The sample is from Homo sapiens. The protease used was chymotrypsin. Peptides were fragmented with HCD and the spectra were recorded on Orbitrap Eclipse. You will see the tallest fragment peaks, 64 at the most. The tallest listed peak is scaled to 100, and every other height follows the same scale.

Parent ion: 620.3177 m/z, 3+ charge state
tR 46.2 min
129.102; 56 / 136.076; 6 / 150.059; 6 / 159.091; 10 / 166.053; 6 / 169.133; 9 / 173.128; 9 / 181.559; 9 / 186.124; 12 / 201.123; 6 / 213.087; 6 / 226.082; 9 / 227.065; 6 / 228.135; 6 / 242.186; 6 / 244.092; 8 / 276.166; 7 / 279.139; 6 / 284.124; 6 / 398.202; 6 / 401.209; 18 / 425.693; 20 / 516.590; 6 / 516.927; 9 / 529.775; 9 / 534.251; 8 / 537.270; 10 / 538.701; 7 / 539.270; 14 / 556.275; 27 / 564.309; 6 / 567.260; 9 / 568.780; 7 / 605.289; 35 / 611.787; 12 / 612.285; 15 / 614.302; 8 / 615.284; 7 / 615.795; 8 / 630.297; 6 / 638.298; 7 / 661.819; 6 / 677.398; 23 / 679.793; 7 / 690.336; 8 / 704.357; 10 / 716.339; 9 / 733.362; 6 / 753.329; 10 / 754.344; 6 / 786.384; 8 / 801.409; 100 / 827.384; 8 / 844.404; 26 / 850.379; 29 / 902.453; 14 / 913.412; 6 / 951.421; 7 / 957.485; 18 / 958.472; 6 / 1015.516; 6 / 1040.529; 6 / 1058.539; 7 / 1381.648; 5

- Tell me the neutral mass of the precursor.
  The expression (m/z − 1.00728) × 3 evaluates to 1857.931 Da.

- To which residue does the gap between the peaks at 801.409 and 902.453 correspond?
  A difference of 101.044 is observed; it matches threonine (T), residue mass 101.048.

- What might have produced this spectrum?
  KSELEEQLTPVAEETR
P(correct): 0.99
Also possible: nothing close

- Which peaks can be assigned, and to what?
  276.166 [y2+], 401.209 [y7++], 529.775 [b9++], 534.251 [y4+], 605.289 [y5+], 704.357 [y6+], 716.339 [b6+], 801.409 [y7+], 827.384 [b7-NH3+], 844.404 [b7+], 902.453 [y8+], 957.485 [b8+], 1040.529 [b9-H2O+], 1058.539 [b9+]